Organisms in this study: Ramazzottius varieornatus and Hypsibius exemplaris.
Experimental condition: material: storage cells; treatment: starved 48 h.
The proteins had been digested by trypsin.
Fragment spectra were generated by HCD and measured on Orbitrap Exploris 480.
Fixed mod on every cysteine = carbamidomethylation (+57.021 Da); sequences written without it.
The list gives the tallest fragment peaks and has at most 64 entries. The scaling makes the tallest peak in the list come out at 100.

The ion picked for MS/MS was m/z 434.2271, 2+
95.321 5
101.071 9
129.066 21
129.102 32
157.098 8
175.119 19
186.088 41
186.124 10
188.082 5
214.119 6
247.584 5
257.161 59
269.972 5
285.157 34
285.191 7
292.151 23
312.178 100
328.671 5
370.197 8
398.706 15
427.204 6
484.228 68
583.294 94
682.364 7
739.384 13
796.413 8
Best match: AGGVVGDHR 0.99
PTMs: none; Chemical formula: C35H58N14O12; Error: +4.4 ppm; Matched intensity: 93%; Neutral mass: 866.440 Da; Specificity: one end was not made by the enzyme
Fragment annotation: a2 at 101.071, b2 at 129.066, int GV-CO at 129.102, int GV at 157.098, y1 at 175.119, b3 at 186.088, int GGV at 214.119, a4 at 257.161, b4 at 285.157, y5++ at 292.151, y2 at 312.178, y7++ at 370.197, y8++ at 398.706, y3 at 427.204, y4 at 484.228, y5 at 583.294, y6 at 682.364, y7 at 739.384, y8 at 796.413